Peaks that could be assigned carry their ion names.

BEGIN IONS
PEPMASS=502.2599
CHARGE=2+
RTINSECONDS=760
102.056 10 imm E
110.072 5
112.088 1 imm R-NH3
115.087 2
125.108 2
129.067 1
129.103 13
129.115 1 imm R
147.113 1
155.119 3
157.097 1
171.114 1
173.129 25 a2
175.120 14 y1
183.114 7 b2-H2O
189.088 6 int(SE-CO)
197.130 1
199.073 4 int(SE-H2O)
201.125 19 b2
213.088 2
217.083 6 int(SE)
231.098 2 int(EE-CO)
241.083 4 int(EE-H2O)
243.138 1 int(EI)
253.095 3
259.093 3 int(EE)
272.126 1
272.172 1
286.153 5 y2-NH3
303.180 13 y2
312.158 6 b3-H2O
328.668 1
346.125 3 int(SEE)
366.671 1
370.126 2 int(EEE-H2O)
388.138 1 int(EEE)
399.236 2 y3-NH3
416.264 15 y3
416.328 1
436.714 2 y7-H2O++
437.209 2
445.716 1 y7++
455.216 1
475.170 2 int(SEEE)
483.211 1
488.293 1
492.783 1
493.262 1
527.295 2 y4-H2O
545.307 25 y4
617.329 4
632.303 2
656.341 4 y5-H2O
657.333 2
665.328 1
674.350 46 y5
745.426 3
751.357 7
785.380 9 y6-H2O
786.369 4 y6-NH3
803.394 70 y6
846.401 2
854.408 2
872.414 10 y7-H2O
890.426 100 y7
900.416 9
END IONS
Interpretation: LSEEEIQR
Confidence in the match: 0.99
Theoretical neutral mass: 1002.4982 Da | Error: +7.0 ppm | Matched intensity: 84% | Stretches of unproven order: none

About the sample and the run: The specimen is from Desulfofundulus sp. TPOSR. Experimental condition: strain: TPOSR (DSM 110707); genome: GCF_011393055.1; material: cells; time: mid-exponential phase. Digest: trypsin. Note that the data were acquired on Orbitrap Exploris 480 with HCD fragmentation.